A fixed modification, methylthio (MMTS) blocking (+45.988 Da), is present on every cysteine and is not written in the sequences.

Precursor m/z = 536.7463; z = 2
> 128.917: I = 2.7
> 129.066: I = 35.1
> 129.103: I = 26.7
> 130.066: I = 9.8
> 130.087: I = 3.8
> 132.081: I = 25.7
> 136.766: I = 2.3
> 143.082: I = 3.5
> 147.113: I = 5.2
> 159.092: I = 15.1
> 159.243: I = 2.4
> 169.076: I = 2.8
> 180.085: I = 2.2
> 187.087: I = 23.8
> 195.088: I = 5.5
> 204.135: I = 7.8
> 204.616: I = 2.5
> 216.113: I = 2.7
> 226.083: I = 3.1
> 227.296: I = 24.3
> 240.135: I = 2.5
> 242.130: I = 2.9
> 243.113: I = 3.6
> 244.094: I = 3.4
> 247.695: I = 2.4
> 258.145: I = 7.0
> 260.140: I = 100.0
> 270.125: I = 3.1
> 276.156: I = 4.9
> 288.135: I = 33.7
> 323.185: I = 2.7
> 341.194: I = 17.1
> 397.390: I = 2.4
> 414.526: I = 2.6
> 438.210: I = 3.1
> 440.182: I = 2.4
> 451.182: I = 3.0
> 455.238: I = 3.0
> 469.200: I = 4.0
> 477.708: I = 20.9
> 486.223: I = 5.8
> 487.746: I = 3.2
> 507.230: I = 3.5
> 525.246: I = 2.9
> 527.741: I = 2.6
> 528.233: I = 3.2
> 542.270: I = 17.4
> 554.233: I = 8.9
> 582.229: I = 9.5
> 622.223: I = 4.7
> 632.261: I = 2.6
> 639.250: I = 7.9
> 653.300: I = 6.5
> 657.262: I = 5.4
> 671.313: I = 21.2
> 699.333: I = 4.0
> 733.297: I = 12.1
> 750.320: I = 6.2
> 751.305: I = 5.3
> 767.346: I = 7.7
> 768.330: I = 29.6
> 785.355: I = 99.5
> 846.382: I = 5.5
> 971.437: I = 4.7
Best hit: TWNESNHGK (very high)
Modifications: none
Chemical formula: C45H65N15O16
Cleavages seen: 8 of 8
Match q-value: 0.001
Termini: one end was not made by the enzyme
Peak labels: 260.140 = a2, 785.355 = y7, 288.135 = b2, 768.330 = y7-NH3, 129.103 = y1-H2O, 671.313 = y6, 477.708 = y8-NH3^2+, 542.270 = y5, 341.194 = y3, 159.092 = immonium W, 204.135 = y2, 767.346 = y7-H2O, 653.300 = y6-H2O, 486.223 = y8^2+, 195.088 = int(HG), 147.113 = y1, 971.437 = y8, 130.087 = y1-NH3, 244.094 = int(NE), 528.233 = p-NH3^2+, 270.125 = b2-H2O, 438.210 = y4-NH3, 226.083 = int(NE-H2O), 455.238 = y4, 525.246 = y5-NH3, 323.185 = y3-H2O, 527.741 = p-H2O^2+

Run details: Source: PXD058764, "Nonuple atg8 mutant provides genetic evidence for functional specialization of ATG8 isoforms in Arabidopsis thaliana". The sample material stems from Arabidopsis thaliana. Recorded for this sample: strain: Col-0; material: seedlings, 7-day-old; extract: streptavidin pull-down of biotinylated proteins, on-bead trypsin digest. Cleaved with trypsin. Recorded with HCD fragmentation (instrument: Orbitrap Exploris 480).